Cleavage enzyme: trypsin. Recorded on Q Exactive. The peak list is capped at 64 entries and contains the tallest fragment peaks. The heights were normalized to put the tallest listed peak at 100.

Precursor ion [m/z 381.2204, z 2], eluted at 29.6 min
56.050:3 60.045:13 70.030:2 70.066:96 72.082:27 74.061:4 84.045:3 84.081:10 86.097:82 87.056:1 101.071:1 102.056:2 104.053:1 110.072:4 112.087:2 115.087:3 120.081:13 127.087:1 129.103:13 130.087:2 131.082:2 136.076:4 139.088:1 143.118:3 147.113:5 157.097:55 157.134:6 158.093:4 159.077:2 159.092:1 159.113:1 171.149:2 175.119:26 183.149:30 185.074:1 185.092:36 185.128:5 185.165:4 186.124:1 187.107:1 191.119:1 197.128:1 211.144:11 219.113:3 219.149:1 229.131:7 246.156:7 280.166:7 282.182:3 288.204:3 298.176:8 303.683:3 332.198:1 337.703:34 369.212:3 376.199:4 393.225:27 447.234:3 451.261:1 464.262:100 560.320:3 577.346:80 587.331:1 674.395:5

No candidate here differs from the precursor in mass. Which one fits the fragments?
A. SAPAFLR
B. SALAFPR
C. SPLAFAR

SPLAFAR (C). The number of matched b and y ions is 5 for A, 4 for B and 10 for C.

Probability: 0.99
Annotated peaks: a1 (60.045); imm(P) (70.066); imm(L/I) (86.097); imm(R-NH3) (112.087); imm(F) (120.081); a2 (157.097); LA-CO internal (157.134); y1-NH3 (158.093); y1 (175.119); PL-CO internal (183.149); b2 (185.092); LA internal (185.128); AF-CO internal (191.119); PL internal (211.144); AF internal (219.113); y2-NH3 (229.131); y2 (246.156); b3-H2O (280.166); PLA internal (282.182); b3 (298.176); LAF internal (332.198); y6++ (337.703); b4 (369.212); y3-NH3 (376.199); y3 (393.225); y4-NH3 (447.234); y4 (464.262); y5-NH3 (560.320); y5 (577.346); y6 (674.395)